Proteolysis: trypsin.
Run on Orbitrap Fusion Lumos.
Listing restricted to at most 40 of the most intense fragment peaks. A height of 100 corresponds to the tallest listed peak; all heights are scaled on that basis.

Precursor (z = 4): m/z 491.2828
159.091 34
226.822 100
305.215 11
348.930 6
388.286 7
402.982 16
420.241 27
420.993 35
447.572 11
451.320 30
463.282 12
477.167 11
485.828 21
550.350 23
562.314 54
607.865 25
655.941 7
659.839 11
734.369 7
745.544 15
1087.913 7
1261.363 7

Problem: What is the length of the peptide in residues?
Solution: It contains 9 residues.

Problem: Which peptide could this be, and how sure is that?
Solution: [TMTpro]-DAAWDESK[TMTpro]K[TMTpro] (confidence 99%)

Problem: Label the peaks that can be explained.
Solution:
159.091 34 W immonium
226.822 100 unassigned
305.215 11 intact tag
348.930 6 unassigned
388.286 7 unassigned
402.982 16 unassigned
420.241 27 b1
420.993 35 unassigned
447.572 11 unassigned
451.320 30 y1
463.282 12 a2
477.167 11 unassigned
485.828 21 y3^2
550.350 23 y4^2
562.314 54 b3
607.865 25 y5^2
655.941 7 unassigned
659.839 11 unassigned
734.369 7 unassigned
745.544 15 unassigned
1087.913 7 unassigned
1261.363 7 unassigned

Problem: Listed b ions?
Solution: b1 and b3.

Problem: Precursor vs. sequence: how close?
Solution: Expected m/z 491.2833; deviation -1.0 ppm.

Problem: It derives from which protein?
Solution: L-glutamate gamma-semialdehyde dehydrogenase (putA, Q6MNK1), residues 206 to 214.